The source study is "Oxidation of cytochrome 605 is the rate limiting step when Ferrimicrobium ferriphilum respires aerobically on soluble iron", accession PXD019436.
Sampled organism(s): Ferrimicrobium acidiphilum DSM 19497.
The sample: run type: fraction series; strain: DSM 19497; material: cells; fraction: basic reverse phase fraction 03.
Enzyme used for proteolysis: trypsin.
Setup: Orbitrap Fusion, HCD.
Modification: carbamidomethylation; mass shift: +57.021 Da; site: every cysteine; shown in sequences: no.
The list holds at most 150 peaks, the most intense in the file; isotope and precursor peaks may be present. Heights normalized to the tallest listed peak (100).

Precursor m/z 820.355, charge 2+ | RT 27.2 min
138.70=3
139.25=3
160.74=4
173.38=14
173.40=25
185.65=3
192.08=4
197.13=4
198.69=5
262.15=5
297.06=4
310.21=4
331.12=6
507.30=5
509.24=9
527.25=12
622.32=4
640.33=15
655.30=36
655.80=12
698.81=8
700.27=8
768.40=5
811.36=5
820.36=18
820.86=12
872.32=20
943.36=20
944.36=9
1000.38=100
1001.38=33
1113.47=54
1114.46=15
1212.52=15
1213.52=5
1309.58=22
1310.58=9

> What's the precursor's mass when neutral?
1638.695 Da, found by subtracting 1.00728 from the m/z and multiplying the difference by 2.

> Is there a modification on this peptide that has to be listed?
Yes, it bears deamidation on N11.

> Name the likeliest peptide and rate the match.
{"AGDSPVIGAGN[Deamidated]YCDSR": "good, 95%"}

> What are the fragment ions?
1000.38: y(9), 1113.47: y(10), 655.30: y(12) 2+, 1001.38: y(9) 13C, 1309.58: y(12), 872.32: y(7), 943.36: y(8), 640.33: b(7), 1212.52: y(11), 1114.46: y(10) 13C, 655.80: y(12) 2+ 13C, 527.25: b(6), 509.24: b(6)-H2O, 944.36: y(8) 13C, 1310.58: y(12) 13C, 700.27: y(5), 698.81: y(13) 2+, 331.12: b(4), 768.40: b(9), 811.36: prec-H2O 2+, 1213.52: y(11) 13C, 262.15: y(2), 622.32: b(7)-H2O, 310.21: internal PVI, 197.13: internal PV

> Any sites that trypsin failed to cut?
None present.

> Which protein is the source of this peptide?
N(4)-(Beta-N-acetylglucosaminyl)-L-asparaginase (FEAC_28500, A0A0D8FQ55), residues 187 to 202.

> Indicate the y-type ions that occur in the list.
y2, y5, y7, y8, y9, y10, y11, y12 and y13.